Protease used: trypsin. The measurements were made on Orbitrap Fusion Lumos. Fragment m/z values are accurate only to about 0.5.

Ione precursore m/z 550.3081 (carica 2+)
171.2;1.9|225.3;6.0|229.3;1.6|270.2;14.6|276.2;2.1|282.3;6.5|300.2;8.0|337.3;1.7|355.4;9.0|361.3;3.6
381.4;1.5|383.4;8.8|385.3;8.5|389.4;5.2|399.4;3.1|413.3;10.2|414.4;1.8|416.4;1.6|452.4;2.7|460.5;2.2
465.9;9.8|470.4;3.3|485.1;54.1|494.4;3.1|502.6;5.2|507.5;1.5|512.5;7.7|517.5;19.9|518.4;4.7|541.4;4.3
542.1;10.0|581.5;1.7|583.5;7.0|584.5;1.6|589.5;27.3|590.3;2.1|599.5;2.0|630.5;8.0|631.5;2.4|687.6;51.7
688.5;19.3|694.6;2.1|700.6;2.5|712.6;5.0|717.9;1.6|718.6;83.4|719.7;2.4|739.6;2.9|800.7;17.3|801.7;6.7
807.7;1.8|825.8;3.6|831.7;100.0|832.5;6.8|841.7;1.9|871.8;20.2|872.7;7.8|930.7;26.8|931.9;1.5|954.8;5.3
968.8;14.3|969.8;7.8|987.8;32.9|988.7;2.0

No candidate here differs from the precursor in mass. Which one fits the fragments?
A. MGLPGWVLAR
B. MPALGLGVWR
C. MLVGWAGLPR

Final answer: B, MPALGLGVWR.

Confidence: 0.99
Interpreted peaks:
mz,ion
361.3,y2
460.5,y3
517.5,y4
630.5,y5
687.6,y6
800.7,y7
871.8,y8
968.8,y9
485.1,y9^2
300.2,b3
413.3,b4
470.4,b5
583.5,b6
739.6,b8
282.3,b3-H2O
452.4,b5-H2O
385.3,a4
414.4,b4 iso1
518.4,y4 iso1
584.5,b6 iso1
631.5,y5 iso1
688.5,y6 iso1
801.7,y7 iso1
872.7,y8 iso1
969.8,y9 iso1